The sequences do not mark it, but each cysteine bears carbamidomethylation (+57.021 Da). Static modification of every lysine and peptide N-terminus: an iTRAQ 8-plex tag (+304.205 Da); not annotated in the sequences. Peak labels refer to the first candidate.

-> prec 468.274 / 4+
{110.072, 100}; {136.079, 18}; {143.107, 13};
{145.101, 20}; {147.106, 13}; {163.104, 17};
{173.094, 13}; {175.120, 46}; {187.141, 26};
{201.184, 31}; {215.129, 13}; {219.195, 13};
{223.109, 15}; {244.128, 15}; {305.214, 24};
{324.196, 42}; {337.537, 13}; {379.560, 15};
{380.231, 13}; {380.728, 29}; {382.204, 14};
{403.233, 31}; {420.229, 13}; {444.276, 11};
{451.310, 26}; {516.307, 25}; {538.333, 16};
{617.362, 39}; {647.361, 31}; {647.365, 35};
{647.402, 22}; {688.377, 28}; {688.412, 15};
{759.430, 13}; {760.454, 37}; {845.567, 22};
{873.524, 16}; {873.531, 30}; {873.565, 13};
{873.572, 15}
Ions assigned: y1 +R (175.120); y3 +LD (403.233); y4 +I (516.307); y5 +T (617.362); y6 +A (688.412); y7 +A (759.430); y7²⁺ (380.231); b3 +RAD (647.365); b3²⁺ (324.196); b4 +L (760.454); b4²⁺ (380.728); b5 +I (873.531); b6³⁺ +H (337.537); internal TA (173.094); internal TAA (244.128); immonium H (110.072); cleaved tag (305.214)
Candidate sequences:
1) RADLIHTAATILDR [0.99]
Modified residues: only the fixed ones; Monoisotopic mass: 1869.0739 Da; Backbone bonds with an ion: 10 of 13; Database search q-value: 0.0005; Observed mass: 1869.067 Da; Stretches of unproven order: R1-D3, L12-D13

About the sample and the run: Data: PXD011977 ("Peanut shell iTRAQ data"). The sample material stems from Arachis hypogaea. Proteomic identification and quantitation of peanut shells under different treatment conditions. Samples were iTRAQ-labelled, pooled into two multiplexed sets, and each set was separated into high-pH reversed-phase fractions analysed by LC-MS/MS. Sample details: run type: fraction series; material: shell; extract: high-pH reversed-phase peptide fraction; itraq channels: mixed treatment conditions. Enzyme used for proteolysis: trypsin. Data acquired on TripleTOF 5600.